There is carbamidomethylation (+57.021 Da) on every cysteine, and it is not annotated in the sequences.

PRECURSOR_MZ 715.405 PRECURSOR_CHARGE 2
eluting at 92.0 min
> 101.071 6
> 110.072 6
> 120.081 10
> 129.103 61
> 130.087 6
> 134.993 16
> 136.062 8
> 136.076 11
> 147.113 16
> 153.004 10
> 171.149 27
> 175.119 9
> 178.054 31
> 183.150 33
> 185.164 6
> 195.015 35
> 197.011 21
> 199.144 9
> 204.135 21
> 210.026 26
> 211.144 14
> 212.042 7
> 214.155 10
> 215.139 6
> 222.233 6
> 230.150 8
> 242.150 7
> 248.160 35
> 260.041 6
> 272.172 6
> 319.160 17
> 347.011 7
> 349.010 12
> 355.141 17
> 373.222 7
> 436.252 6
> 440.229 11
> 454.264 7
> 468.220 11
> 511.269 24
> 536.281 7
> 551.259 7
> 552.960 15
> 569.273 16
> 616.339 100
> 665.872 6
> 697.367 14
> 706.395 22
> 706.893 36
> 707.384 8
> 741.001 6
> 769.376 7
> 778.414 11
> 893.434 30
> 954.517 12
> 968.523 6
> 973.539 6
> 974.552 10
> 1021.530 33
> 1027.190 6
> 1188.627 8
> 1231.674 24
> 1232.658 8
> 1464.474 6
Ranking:
- VVPIKDELYTPR (very strong, 99%)
Calculated monoisotopic mass: 1428.7977 Da
Share of listed intensity explained: 37%
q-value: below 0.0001
Order not shown by the fragments: P3-I4, E7-L8
Assigned peaks:
y10 2+: 616.339
parent-NH3 2+: 706.893
y8: 1021.530
y7: 893.434
a2: 171.149
y8 2+: 511.269
y10: 1231.674
parent-H2O 2+: 706.395
y6: 778.414
Imm-Y: 136.076
y1: 175.119
b2: 199.144
internal PIKD: 454.264
y3: 373.222
y4: 536.281
y2: 272.172
y11 2+: 665.872

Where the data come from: The sample analysed here came from Staphylococcus aureus. Experimental condition: material: cytoplasmic proteins; method: label-free nanoLC-MS/MS. The protein sample was treated with trypsin for digestion.